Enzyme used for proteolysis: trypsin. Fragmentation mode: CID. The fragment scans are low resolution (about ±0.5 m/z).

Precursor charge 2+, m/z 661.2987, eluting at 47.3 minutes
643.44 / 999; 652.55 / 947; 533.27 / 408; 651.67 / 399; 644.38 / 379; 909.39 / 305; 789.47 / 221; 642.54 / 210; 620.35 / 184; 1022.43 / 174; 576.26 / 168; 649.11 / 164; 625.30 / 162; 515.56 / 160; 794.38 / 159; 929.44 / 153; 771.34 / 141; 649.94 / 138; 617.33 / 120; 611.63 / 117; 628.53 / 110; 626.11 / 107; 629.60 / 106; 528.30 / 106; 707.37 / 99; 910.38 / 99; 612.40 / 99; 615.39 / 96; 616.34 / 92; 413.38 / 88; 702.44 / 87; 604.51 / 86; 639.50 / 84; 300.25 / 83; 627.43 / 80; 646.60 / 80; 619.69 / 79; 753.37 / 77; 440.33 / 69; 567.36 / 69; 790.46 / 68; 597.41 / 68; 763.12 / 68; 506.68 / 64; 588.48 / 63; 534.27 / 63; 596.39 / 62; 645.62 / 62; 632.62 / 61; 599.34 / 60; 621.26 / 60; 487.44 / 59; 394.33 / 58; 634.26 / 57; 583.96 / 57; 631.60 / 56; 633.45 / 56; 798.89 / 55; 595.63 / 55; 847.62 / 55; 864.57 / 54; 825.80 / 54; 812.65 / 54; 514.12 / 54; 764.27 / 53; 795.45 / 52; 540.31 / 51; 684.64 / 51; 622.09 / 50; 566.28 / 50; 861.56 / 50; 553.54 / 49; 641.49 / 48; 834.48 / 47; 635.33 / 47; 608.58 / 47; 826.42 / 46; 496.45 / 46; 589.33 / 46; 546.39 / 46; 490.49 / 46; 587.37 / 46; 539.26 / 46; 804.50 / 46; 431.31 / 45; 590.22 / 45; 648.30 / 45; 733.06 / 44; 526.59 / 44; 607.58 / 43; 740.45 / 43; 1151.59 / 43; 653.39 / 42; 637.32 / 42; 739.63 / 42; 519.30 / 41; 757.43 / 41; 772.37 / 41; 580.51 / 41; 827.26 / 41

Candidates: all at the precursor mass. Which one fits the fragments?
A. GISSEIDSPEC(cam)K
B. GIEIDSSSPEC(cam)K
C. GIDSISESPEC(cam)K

GIEIDSSSPEC(cam)K (B). The counts of b and y ions that match are 8 for A, 15 for B and 7 for C.

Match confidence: 0.99
Labelled peaks:
  300.25 b3
  413.38 b4
  528.30 b5
  533.27 y4
  534.27 y4 13C
  576.26 y10 2+
  587.37 a6
  597.41 b6-H2O
  615.39 b6
  620.35 y5
  621.26 y5 13C
  652.55 p-H2O 2+
  702.44 b7
  707.37 y6
  771.34 b8-H2O
  772.37 b8-H2O 13C
  789.47 b8
  790.46 b8 13C
  794.38 y7
  795.45 y7 13C
  909.39 y8
  910.38 y8 13C
  1022.43 y9
  1151.59 y10